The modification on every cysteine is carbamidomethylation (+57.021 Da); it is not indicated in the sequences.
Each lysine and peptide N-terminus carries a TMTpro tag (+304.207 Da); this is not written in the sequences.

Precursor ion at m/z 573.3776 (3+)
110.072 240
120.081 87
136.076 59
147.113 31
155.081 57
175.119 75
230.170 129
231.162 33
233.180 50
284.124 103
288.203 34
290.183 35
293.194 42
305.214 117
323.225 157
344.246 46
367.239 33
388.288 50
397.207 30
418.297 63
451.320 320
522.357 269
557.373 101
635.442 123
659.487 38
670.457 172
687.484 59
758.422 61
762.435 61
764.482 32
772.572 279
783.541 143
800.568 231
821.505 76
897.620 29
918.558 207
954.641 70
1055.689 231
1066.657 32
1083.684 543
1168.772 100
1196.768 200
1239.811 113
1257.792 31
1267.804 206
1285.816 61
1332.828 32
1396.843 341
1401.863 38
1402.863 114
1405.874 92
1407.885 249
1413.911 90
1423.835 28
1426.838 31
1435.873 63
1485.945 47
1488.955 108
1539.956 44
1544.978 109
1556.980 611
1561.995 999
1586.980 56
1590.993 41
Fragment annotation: 231.162: b1^2 | 305.214: whole tag | 344.246: b3^2 | 451.320: y1 | 557.373: b7^2 | 659.487: a3 | 670.457: b3-17 | 687.484: b3 | 772.572: a4 | 783.541: b4-17 | 800.568: b4 | 918.558: y6 | 1239.811: a9 | 1267.804: b9
Candidate: RILLLEAGPK
Probability correct: 0.70
Observed mass: 1717.111 Da

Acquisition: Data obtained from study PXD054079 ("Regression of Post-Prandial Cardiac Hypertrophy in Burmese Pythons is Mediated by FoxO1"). The biological material was derived from Python bivittatus. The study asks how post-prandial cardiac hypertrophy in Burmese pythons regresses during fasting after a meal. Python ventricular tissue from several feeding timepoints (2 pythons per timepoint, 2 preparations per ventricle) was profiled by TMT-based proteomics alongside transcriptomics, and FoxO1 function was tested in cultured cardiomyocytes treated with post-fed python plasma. Experimental condition: material: heart ventricle tissue; mixed: pooled feeding timepoints (TMT multiplex). Digestion was done with trypsin. Mass spectrometer used: Q Exactive HF-X. The software merged each recognised isotope cluster into one peak at charge 1.